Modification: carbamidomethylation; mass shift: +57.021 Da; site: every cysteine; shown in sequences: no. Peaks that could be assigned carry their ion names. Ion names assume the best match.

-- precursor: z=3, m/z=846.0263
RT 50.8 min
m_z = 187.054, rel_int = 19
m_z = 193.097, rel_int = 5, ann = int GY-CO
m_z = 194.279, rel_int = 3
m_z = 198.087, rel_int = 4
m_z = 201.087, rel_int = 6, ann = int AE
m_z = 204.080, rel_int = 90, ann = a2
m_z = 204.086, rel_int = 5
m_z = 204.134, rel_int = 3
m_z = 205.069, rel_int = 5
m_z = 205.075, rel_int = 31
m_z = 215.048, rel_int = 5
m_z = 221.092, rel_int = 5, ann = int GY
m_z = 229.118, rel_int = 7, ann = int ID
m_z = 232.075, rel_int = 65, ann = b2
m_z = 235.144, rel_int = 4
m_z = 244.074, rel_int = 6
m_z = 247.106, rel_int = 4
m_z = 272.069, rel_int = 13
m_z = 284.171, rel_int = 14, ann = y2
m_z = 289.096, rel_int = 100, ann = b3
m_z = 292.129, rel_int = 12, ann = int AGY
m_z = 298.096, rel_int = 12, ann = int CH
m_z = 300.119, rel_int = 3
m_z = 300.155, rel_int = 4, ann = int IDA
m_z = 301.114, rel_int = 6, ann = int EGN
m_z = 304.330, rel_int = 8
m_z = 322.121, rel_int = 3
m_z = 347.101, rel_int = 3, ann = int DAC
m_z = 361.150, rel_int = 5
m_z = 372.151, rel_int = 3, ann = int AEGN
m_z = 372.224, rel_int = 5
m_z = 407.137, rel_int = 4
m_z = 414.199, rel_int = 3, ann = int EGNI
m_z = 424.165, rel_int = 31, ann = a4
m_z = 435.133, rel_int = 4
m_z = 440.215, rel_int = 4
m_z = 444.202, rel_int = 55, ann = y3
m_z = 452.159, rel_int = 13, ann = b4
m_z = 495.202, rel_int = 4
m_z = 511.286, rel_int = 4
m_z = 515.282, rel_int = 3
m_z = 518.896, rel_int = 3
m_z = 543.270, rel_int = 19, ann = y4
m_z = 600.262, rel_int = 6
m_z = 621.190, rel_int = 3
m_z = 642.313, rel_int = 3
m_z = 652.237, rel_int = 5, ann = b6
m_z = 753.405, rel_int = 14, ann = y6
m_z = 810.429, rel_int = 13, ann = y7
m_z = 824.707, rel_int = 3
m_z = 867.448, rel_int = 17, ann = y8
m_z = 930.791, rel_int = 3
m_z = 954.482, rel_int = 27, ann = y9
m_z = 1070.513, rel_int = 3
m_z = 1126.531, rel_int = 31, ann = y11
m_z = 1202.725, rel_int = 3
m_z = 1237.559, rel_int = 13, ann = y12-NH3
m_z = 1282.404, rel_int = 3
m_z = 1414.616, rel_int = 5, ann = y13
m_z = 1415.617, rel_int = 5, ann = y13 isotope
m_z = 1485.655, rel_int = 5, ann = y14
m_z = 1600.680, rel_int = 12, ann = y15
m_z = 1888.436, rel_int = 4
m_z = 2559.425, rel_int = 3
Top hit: CAGYAEGNIDACQGDSGGPLVCHK, 0.99
Modifications: only the fixed ones | Formula: C102H158N32O38S3 | Mass error: -0.2 ppm | Backbone bonds with an ion: 15 of 23 | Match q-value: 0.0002 | Measured neutral mass: 2535.057 Da

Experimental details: Cleavage enzyme: trypsin. MS used: Q Exactive.